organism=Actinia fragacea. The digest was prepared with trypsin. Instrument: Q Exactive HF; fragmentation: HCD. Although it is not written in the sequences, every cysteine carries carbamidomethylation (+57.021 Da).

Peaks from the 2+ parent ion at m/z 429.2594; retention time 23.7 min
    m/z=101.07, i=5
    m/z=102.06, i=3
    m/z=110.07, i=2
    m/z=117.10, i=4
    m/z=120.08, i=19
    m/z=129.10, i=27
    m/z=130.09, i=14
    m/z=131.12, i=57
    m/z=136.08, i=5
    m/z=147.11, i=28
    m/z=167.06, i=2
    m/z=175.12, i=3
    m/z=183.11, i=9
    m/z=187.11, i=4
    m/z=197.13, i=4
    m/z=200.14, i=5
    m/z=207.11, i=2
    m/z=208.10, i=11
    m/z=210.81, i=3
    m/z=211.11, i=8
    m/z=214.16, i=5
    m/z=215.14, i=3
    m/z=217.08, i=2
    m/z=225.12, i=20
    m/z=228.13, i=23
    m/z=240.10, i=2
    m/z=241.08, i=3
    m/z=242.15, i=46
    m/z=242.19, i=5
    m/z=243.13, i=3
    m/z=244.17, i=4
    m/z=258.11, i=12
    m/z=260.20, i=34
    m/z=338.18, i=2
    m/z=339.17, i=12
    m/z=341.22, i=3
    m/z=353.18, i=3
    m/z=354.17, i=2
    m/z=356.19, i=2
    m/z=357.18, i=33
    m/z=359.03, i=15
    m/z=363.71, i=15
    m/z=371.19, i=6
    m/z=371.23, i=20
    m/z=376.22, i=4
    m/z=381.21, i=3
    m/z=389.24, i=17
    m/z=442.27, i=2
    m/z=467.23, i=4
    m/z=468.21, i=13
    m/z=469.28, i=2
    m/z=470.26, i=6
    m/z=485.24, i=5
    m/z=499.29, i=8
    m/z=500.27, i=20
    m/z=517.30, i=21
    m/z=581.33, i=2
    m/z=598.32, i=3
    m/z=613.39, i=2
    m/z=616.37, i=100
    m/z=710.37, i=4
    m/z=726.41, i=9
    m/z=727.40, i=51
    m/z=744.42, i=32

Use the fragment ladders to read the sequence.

Precursor record: m/z 429.2594 | charge 2+ | neutral mass 856.504 Da.

The y-ion series, read from the C-terminus, with a start of 19.018 (water plus a proton):
y1 147.11: +128.09 = K
y2 260.20: +113.09 = L/I
y3 389.24: +129.04 = E
y4 517.30: +128.06 = Q
y5 616.37: +99.07 = V
y6 744.42: +128.05 = Q
Going from the last y ion to the whole peptide (MH+): 113.09 = L/I

Reading from the N-terminal end, the b series starts at a proton (1.007):
b2 242.15: +241.14 = perhaps L/I + Q (order unknown)
b3 341.22: +99.07 = V
b4 469.28: +128.06 = Q
b5 598.32: +129.04 = E
MH+ - H2O - last b ion: 241.18 = perhaps K + L/I (order unknown)

The match is the peptide LQVQELK. Its calculated mass is 856.502 Da. The mass differences alone cannot distinguish L from I.

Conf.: 0.99
Peak labels: 616.37 (y5), 727.40 (y6-NH3), 242.15 (b2), 260.20 (y2), 357.18 (int VQE), 744.42 (y6), 147.11 (y1), 129.10 (y1-H2O), 228.13 (int QV), 517.30 (y4), 225.12 (b2-NH3), 371.23 (y3-H2O), 500.27 (y4-NH3), 389.24 (y3), 363.71 (y6-H2O++), 130.09 (y1-NH3), 339.17 (int VQE-H2O), 258.11 (int QE), 726.41 (y6-H2O), 499.29 (y4-H2O), 371.19 (int QEL), 470.26 (int VQEL), 214.16 (a2), 200.14 (int QV-CO), 101.07 (imm(Q)), 485.24 (int QVQE), 242.19 (y2-H2O), 102.06 (imm(E)), 215.14 (int EL-CO), 353.18 (int QEL-H2O), 598.32 (b5), 341.22 (b3), 243.13 (int EL), 469.28 (b4), 240.10 (int QE-H2O), 356.19 (int QVQ)